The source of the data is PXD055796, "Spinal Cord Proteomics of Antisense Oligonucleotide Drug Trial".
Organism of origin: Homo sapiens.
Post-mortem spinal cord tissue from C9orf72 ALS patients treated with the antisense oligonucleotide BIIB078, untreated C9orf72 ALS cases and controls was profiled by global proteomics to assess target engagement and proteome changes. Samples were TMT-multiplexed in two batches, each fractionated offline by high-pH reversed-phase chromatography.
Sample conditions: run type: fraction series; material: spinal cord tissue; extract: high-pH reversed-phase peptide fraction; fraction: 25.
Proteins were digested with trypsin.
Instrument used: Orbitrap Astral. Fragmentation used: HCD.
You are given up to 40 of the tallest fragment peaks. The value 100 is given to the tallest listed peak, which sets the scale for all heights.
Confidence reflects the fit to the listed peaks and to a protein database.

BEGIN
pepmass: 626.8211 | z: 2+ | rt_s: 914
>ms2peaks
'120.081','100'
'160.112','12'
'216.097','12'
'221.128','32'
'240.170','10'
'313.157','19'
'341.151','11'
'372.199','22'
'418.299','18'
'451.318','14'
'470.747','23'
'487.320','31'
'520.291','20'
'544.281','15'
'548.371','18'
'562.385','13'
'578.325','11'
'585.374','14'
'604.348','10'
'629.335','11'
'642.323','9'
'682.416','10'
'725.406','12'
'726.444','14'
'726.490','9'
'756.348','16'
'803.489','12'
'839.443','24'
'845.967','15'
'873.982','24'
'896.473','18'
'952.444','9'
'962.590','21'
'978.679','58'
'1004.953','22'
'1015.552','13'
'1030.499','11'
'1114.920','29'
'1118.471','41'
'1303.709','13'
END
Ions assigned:
mz,ion
313.157,y2
418.299,b1
578.325,b2
725.406,b3
839.443,b4
120.081,imm. F
Proposed sequence: (tmtpro)-LC(cam)FNTFF
How sure: low, 55%
Close rivals: something unlisted (low, 45%)